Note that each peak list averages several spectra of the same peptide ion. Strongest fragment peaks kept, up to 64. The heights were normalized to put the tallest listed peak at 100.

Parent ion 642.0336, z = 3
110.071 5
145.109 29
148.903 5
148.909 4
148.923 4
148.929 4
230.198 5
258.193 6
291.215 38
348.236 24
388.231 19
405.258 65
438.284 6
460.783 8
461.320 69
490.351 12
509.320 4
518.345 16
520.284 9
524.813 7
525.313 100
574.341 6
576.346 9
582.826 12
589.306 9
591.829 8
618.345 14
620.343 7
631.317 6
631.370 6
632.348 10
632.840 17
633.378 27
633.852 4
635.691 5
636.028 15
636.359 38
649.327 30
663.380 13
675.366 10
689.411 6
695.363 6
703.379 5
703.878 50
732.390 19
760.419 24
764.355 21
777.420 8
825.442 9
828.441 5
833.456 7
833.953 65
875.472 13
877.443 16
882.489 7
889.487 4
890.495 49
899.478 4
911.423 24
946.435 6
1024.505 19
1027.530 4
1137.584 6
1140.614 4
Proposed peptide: [+144.1021]-IFLGNADK[+144.1021]NSDLGK[+144.1021]
Estimated probability: 99%
Close rivals: n/a
Calculated mass: 1923.0791 Da; Share of listed intensity explained: 64%; Order taken from the database: none
Marked peaks: cleaved tag at 145.11, a1 at 230.20, b1 at 258.19, y1 at 291.22, y2 at 348.24, internal DK[+144.1021] at 388.23, b2 at 405.26, y3 at 461.32, a3 at 490.35, b3 at 518.35, y7^2+ at 525.31, b8^2+ at 574.34, y4 at 576.35, y8^2+ at 582.83, internal DK[+144.1021]NS at 589.31, y9^2+ at 618.35, precursor-H2O^3+ at 636.03, precursor-NH3^3+ at 636.36, y5 at 663.38, y10^2+ at 675.37, b5 at 689.41, y11-NH3^2+ at 695.36, y11^2+ at 703.88, b11^2+ at 732.39, y6 at 777.42, y13-NH3^2+ at 825.44, y13^2+ at 833.95, b7 at 875.47

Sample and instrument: The analysed material came from Plasmodium falciparum. Fragment ions were generated by HCD.